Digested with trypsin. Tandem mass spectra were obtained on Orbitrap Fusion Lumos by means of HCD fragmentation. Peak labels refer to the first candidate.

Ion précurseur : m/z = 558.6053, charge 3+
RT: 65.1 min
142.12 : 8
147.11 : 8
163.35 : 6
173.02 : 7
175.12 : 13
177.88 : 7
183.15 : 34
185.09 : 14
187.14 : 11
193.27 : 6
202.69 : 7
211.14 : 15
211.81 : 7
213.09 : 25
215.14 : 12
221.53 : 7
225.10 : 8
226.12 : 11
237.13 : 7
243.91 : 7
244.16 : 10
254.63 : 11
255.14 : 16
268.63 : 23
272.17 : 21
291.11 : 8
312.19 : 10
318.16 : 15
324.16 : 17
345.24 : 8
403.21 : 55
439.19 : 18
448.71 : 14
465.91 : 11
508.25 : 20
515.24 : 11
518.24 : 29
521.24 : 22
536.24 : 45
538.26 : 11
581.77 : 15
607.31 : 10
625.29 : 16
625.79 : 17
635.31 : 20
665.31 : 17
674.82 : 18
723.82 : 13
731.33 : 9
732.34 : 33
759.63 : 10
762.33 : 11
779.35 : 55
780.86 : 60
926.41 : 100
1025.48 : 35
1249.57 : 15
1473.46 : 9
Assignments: 175.12 y1, 272.17 y2, 403.21 y3, 518.24 y4, 665.31 y5, 779.35 y6, 926.41 y7, 1025.48 y8, 581.77 y9^2, 1249.57 y10, 625.29 y10^2, 674.82 y11^2, 732.34 y12^2, 780.86 y13^2, 211.14 b2, 255.14 y2-NH3, 762.33 y6-NH3, 723.82 y12-NH3^2, 183.15 a2, 185.09 int. PD-CO, 213.09 int. PD, 225.10 int. SH, 237.13 int. HV, 324.16 int. VSH, 439.19 int. DVSH, 508.25 int. VFNF, 536.24 int. PDVSH, 635.31 int. PDVSHV, 625.79 y10^2 iso1
ID: IPDVSHVFNFDMPR
Confidence in the match: high
PTMs: none | Chemical formula: C76H112N20O21S | Theoretical neutral mass: 1672.8032 Da | Share of listed intensity explained: 72% | Backbone bonds with an ion: 13 of 13 | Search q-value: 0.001 | Specificity: one end was not made by the enzyme | Order not fixed by the main ion series: none